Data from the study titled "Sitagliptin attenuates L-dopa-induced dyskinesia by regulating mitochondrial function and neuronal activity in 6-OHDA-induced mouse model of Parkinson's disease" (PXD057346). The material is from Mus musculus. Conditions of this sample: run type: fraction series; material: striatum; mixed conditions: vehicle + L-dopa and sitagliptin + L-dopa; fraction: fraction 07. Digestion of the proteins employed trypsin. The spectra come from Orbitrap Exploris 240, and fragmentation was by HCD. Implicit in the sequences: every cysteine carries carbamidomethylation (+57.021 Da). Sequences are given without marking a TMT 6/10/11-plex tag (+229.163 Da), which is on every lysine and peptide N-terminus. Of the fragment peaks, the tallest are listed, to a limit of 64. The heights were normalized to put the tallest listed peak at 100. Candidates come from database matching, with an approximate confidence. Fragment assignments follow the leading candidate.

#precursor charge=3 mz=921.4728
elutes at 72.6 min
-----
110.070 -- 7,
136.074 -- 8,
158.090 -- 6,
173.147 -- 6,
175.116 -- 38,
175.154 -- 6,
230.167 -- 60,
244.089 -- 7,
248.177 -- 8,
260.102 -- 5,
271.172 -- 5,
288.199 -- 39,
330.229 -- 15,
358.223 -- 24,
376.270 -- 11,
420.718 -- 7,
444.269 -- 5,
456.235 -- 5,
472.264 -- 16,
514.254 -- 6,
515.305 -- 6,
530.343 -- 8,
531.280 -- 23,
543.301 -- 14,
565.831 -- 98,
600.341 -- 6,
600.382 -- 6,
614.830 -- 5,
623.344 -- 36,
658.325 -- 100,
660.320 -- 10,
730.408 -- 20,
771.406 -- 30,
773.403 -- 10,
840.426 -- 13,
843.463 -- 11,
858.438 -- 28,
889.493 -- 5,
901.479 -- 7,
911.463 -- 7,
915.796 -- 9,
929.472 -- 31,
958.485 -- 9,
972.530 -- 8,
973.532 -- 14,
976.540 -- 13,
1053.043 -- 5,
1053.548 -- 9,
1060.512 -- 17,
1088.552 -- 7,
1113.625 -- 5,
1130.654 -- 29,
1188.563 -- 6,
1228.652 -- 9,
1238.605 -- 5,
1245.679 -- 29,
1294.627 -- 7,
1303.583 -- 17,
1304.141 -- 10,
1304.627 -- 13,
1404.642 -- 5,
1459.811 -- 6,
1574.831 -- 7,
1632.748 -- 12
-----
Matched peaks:
y1 +R 175.116
y2 +L 288.199
y4 +NE 531.280
y5 +E 660.320
y6 +L 773.403
y7 +K 1130.654
y7++ 565.831
y8 +N(deam) 1245.679
y8++ 623.344
y10 +TI 1459.811
y10++ 730.408
y11 +D 1574.831
y16++ 1053.043
b1 +Q 358.223
b2 +N 472.264
b3 +A 543.301
b4 +D 658.325
b5 +I 771.406
b6 +S 858.438
b7 +A 929.472
b8 +M 1060.512
b9 +Q 1188.563
b10 +D 1303.583
b11 +T 1404.642
b13 +IN(deam) 1632.748
y1-NH3 158.090
y2-NH3 271.172
y4-NH3 514.254
y7-NH3 1113.625
y8-NH3 1228.652
y8-NH3++ 614.830
b6-H2O 840.426
b7-H2O 911.463
a1 330.229
a2 444.269
a3 515.305
a7 901.479
p-NH3+++ 915.796
int(QD) 244.089
int(MQ) 260.102
int(KLE) 600.382
tag ion 230.167
y16++ M+1 1053.548
Plausible peptides:
1. QNADISAMQDTIN(deam)KLENELR (99%)
Error: -12.9 ppm
Protein match: Neurofilament light polypeptide (Nefl, P08551)
Residues: 341-360
Observed mass: 2761.397 Da
Residues whose order the peaks leave open: N17-E18